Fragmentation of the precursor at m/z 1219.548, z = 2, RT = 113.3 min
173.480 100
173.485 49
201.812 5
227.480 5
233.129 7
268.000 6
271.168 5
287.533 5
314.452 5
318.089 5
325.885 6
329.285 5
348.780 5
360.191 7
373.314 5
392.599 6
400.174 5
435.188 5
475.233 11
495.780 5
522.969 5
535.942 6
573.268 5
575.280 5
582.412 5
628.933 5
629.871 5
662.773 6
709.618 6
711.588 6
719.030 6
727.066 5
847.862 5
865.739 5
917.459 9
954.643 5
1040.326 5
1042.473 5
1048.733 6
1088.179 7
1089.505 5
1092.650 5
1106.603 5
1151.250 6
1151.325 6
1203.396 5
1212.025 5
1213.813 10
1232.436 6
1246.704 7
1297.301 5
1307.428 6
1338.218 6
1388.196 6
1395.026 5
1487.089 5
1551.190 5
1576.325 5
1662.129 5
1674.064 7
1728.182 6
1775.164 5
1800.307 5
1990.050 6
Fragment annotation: [(475.23, "y4"), (917.46, "b8"), (360.19, "b3"), (233.13, "a2"), (1089.51, "y18++")]
Sequence: YPVISIEDPFEQDDWEPC[Carbamidomethyl]AK (60%)
Precursor neutral mass: 2437.081 Da

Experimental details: The sample was sourced from Chlamydomonas reinhardtii. Soluble secretome of mating Chlamydomonas reinhardtii gametes (plus and minus mixed) was analysed to find proteases and cleaved extracellular matrix proteins such as pherophorins. Proteins were fractionated by SDS-PAGE gel slices and identified by LC-MS/MS. Runs are replicate secretome preparations without a comparison between conditions. Sample conditions: material: soluble secretome of mating gametes; extract: SDS-PAGE gel slice, tryptic digest. Proteins were subjected to digestion with trypsin. Tandem mass spectra were obtained on Orbitrap Fusion by means of HCD fragmentation.